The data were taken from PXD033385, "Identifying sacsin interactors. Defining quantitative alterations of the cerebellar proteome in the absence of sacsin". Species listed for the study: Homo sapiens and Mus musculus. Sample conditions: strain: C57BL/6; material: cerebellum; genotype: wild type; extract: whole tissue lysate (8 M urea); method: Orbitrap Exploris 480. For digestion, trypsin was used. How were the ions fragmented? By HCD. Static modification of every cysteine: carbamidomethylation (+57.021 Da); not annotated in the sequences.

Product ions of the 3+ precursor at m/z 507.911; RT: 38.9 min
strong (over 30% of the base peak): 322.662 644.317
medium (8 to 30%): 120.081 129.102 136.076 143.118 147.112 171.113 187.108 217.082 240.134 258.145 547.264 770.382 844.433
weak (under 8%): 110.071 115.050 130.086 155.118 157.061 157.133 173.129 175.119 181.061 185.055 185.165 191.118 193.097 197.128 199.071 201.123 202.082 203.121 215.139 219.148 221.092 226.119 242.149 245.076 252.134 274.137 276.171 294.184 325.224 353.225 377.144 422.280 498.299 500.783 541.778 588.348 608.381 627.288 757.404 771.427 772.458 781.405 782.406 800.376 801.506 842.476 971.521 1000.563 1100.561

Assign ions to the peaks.
120.08 -> imm F | 129.10 -> y(1)-H2O | 130.09 -> y(1)-NH3 | 136.08 -> imm Y | 147.11 -> y(1) | 185.06 -> b(2)-NH3 | 202.08 -> b(2) | 422.28 -> y(3) | 541.78 -> y(9)-H2O^2 | 608.38 -> y(5) | 842.48 -> y(7) | 971.52 -> y(8) | 1100.56 -> y(9)

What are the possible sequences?
SNGYEEAYSVFKK
ID confidence: very high, 98%
Next best: none in contention

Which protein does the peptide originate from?
Platelet-activating factor acetylhydrolase IB subunit beta (PAFAH1B1, P43034, Homo sapiens), residues 21 to 33 (not unique: other genes encoding it, 1).

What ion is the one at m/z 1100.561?
Peak at m/z 1100.561, assigned y(9): the last 9 residues (EEAYSVFKK), charge 1+.

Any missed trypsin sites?
The sequence shows 1: after K12.

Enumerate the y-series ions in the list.
y1, y3, y5, y7, y8 and y9.